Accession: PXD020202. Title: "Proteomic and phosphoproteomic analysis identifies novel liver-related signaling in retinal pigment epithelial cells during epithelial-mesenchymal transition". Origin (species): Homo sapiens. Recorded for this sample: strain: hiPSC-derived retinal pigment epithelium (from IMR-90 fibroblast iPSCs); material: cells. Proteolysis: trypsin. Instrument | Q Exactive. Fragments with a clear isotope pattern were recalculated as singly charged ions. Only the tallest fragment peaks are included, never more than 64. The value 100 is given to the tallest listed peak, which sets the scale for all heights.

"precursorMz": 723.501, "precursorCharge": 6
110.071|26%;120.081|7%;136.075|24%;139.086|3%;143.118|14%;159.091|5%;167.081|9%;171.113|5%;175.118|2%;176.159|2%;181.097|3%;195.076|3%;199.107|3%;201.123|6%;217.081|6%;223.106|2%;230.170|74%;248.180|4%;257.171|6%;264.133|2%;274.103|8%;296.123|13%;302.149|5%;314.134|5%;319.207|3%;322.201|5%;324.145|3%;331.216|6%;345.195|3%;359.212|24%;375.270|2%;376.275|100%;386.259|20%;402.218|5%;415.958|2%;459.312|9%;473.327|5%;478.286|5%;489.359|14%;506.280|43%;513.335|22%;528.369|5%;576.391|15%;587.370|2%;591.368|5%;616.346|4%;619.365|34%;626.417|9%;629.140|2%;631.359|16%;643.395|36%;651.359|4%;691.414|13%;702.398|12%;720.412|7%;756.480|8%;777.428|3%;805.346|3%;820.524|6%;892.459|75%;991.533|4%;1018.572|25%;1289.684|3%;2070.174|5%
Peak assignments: 376.275 y1 +K[TMT6plex]; 359.212 b1 +[TMT6plex]-E; 506.280 b2 +F; 619.365 b3 +I; 720.412 b4 +T; 777.428 b5 +G; 892.459 b6 +D; 991.533 b7 +V; 459.312 y2-64; 631.359 y4-64; 702.398 b4-18; 331.216 a1; 478.286 a2; 591.368 a3; 171.113 int(PT-28); 181.097 int(PT-18); 199.107 int(PT); 217.081 int(TD); 274.103 int(TGD); 296.123 int(PTD-18); 314.134 int(PTD); 324.145 int(WH); 616.346 int(EEK[TMT6plex]); 110.071 imm(H); 120.081 imm(F); 159.091 imm(W); 230.170 cleaved tag
Peptide call: [TMT6plex]-EFITGDVEPTDAES[Phospho]EWHSENEEEEK[TMT6plex]LAGDM[Oxidation]K[TMT6plex] as its M+1 isotope
Confidence: 30%
Alternatives: [TMT6plex]-EFITGDVEPTDAESEWHS[Phospho]ENEEEEK[TMT6plex]LAGDM[Oxidation]K[TMT6plex] as its M+1 isotope (30%); [TMT6plex]-EFITGDVEPT[Phospho]DAESEWHSENEEEEK[TMT6plex]LAGDM[Oxidation]K[TMT6plex] as its M+1 isotope (15%); [TMT6plex]-EFITGDVEPT[Phospho]DAESEWHSEN[Deamidated]EEEEK[TMT6plex]LAGDM[Oxidation]K[TMT6plex] (5%)
From protein: Nucleosome assembly protein 1-like 4 (NAP1L4, Q99733)
Protein's organism: Homo sapiens
Neutral mass: 4334.962 Da (M+1 peak)